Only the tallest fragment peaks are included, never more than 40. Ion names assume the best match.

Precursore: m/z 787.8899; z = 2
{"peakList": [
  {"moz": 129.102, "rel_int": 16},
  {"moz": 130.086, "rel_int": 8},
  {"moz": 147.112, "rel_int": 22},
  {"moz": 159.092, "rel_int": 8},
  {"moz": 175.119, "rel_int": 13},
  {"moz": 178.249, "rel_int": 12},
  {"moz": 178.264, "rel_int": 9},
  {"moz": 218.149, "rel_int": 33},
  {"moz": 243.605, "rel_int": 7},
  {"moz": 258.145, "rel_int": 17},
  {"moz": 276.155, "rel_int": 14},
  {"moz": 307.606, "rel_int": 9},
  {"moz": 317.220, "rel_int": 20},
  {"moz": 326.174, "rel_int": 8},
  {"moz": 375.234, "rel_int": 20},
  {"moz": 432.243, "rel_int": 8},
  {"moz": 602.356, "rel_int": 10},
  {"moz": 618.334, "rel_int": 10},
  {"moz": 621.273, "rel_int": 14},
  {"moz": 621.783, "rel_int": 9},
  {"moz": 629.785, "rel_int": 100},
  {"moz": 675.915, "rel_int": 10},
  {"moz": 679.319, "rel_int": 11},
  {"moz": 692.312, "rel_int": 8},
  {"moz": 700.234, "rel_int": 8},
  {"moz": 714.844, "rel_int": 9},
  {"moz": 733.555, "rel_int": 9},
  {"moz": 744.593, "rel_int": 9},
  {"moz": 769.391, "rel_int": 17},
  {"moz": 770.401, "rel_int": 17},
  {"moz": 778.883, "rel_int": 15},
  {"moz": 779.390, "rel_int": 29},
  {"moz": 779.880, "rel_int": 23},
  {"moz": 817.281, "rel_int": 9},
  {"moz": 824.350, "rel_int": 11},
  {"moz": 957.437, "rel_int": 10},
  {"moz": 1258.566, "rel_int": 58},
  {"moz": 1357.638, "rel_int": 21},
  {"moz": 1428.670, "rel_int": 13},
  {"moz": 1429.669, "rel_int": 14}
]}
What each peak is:
  629.785 b10++
  1258.566 b10+
  218.149 y2+
  779.390 parent-NH3++
  147.112 y1+
  1357.638 b11+
  317.220 y3+
  129.102 y1-H2O+
  778.883 parent-H2O++
  621.273 b10-NH3++
  1429.669 b12+ 13C
  1428.670 b12+
  679.319 b11++
  618.334 y5+
  957.437 b8+
  714.844 b12++
  159.092 imm(W)
  432.243 y4+
  130.086 y1-NH3+
Proposed sequence: RPTHYNTSWDVAK, 90%
Modifications: none
Chemical formula: C70H103N21O21
Error: +1.0 ppm
Matched intensity: 63%
Bonds covered: 5 of 12
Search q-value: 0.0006
Stretches of unproven order: R1-S8

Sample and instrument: Sample details: organism: Saccharomyces cerevisiae. The protease here was trypsin. The experiment used HCD for fragmentation.